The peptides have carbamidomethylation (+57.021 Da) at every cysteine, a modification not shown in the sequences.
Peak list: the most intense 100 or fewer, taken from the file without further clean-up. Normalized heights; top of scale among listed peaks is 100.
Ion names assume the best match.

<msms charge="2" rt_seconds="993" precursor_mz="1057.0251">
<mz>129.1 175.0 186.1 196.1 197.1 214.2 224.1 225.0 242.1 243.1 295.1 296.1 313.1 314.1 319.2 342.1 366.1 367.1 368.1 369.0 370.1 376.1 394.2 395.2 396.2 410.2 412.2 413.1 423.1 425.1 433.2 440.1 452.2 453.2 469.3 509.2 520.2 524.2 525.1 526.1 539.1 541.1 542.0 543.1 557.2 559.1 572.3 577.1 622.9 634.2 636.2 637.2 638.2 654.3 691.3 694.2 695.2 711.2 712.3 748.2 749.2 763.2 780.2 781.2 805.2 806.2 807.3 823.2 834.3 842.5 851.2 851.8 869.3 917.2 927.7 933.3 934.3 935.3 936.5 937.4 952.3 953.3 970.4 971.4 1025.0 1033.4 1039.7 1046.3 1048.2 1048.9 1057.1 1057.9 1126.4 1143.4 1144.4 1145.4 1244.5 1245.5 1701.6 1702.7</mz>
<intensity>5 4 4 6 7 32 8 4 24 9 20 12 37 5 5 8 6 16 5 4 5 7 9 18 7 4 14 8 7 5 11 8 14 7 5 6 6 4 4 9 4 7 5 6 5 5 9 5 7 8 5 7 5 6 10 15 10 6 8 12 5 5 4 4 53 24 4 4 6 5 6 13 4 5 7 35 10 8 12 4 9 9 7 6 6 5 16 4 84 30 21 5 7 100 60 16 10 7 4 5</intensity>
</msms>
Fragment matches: 175.0 y1+ | 319.2 y3+ | 376.1 y4+ | 433.2 y5+ | 520.2 y6+ | 577.1 y7+ | 634.2 y8+ | 691.3 y9+ | 748.2 y10+ | 805.2 y11+ | 933.3 y12+ | 1046.3 y13+ | 1143.4 y14+ | 572.3 y14++ | 1244.5 y15+ | 622.9 y15++ | 1701.6 y21+ | 851.8 y21++ | 936.5 y23++ | 242.1 b2+ | 313.1 b3+ | 412.2 b4+ | 469.3 b5+ | 526.1 b6+ | 654.3 b7+ | 711.2 b8+ | 869.3 b10+ | 970.4 b11+ | 559.1 y7-H2O+ | 1126.4 y14-NH3+ | 224.1 b2-H2O+ | 295.1 b3-H2O+ | 394.2 b4-H2O+ | 395.2 b4-NH3+ | 452.2 b5-NH3+ | 509.2 b6-NH3+ | 636.2 b7-H2O+ | 637.2 b7-NH3+ | 694.2 b8-NH3+ | 781.2 b9-NH3+ | 952.3 b11-H2O+ | 214.2 a2+ | 1048.2 prec-H2O++ | 1048.9 prec-NH3++ | 396.2 b4-NH3+ M+1 | 749.2 y10+ M+1 | 806.2 y11+ M+1 | 934.3 y12+ M+1 | 1144.4 y14+ M+1 | 1245.5 y15+ M+1
Proposed peptide: QIAVGGQGSATPLQGGGGGSGGGSR
Chance of being right: 0.99
PTMs: none; Molecular formula: C84H141N31O33; Monoisotopic mass: 2112.0308 Da; Precursor mass error: +2.3 ppm; Bond coverage: 21 of 24; Protein's organism: Drosophila melanogaster; Observed mass: 2112.036 Da; Order not fixed by the main ion series: Q1-I2, S9-A10, G23-S24

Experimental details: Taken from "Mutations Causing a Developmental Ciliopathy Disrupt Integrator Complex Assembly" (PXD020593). The study covers Drosophila melanogaster and Homo sapiens. The sample: strain: S2. For digestion, trypsin was used. The instrument in this experiment was Orbitrap Fusion. Fragment m/z values are accurate only to about 0.5.